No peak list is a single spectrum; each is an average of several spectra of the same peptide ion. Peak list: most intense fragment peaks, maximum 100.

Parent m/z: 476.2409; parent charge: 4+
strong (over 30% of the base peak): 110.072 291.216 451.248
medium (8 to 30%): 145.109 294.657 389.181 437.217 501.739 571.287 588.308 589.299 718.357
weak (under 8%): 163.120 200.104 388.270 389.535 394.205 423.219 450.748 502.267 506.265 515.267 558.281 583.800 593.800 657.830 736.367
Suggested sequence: [iTRAQ4plex]-EDISFHEIAQHC[Carbamidomethyl]K[iTRAQ4plex]
Est. probability: 0.99
Modified residues: an iTRAQ 4-plex tag on the N-terminus, carbamidomethylation on C12 and an iTRAQ 4-plex tag on K13
Molecular formula: C77[13C]6H128N22[15N]2O25S
Explained intensity: 98%
Cleavages seen: 11 of 12
Marked peaks: y1 = 291.216, y2 = 451.248, y3 = 588.308, y3++ = 294.657, y5++ = 394.205, y6++ = 450.748, y7++ = 515.267, y8++ = 583.800, y8+++ = 389.535, b2 = 389.181, b3 = 502.267, b4 = 589.299, b5 = 736.367, b6++ = 437.217, b7++ = 501.739, b8++ = 558.281, b9++ = 593.800, b10++ = 657.830, y7-H2O++ = 506.265, b4-H2O = 571.287, b5-H2O = 718.357, internal-AQ = 200.104, immonium H = 110.072, tag ion = 145.109

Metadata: The origin of the sample is Plasmodium falciparum. MS/MS fragmentation: HCD.